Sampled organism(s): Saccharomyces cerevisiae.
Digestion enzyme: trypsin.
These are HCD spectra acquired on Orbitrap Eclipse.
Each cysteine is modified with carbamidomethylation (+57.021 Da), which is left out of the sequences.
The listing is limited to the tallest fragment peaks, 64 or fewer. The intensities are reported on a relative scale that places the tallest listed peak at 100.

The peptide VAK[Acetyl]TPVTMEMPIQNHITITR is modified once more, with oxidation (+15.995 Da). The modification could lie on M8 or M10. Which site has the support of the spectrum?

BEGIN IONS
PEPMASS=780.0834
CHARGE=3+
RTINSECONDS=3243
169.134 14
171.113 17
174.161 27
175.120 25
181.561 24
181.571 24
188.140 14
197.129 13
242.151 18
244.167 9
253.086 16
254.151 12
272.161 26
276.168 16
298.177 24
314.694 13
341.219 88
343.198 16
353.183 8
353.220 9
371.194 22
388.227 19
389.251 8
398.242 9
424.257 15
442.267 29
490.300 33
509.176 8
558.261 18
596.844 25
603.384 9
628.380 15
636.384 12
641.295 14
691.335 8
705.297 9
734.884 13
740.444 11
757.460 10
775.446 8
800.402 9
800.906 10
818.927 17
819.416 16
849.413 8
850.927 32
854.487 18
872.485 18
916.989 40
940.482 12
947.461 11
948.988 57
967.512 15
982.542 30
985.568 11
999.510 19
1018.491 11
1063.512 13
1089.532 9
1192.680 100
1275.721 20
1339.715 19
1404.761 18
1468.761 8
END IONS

The modification is assigned to M10: VAK[Acetyl]TPVTMEM[Oxidation]PIQNHITITR. The assignment to M10 agrees with y12(2+) at 734.884, y11 at 1339.715 and y12 at 1468.761, while the assignment to M8 does not.

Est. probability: 98%
Explained peaks:
- 1192.68: y10
- 341.22: b3
- 948.99: y16(2+)
- 916.99: y16-CH4SO(2+)
- 490.30: y4
- 850.93: y14(2+)
- 982.54: y8
- 442.27: b4
- 272.16: internal-K[Acetyl]T
- 596.84: y10(2+)
- 175.12: y1
- 298.18: internal-TPV
- 1275.72: y11-CH4SO
- 1339.72: y11
- 854.49: y7
- 242.15: internal-AK[Acetyl]
- 1404.76: y12-CH4SO
- 558.26: internal-PVTME
- 818.93: y14-CH4SO(2+)
- 171.11: b2
- 276.17: y2
- 343.20: internal-AK[Acetyl]T
- 424.26: b4-H2O
- 169.13: internal-PV-CO
- 197.13: internal-PV
- 734.88: y12(2+)
- 940.48: y16-NH3(2+)
- 254.15: internal-K[Acetyl]T-H2O
- 740.44: y6
- 800.91: y13(2+) M+1
- 800.40: y13(2+)
- 603.38: y5
- 244.17: internal-K[Acetyl]T-CO
- 705.30: internal-PVTMEM[Oxidation]
- 389.25: y3
- 509.18: internal-TMEM[Oxidation]
- 1468.76: y12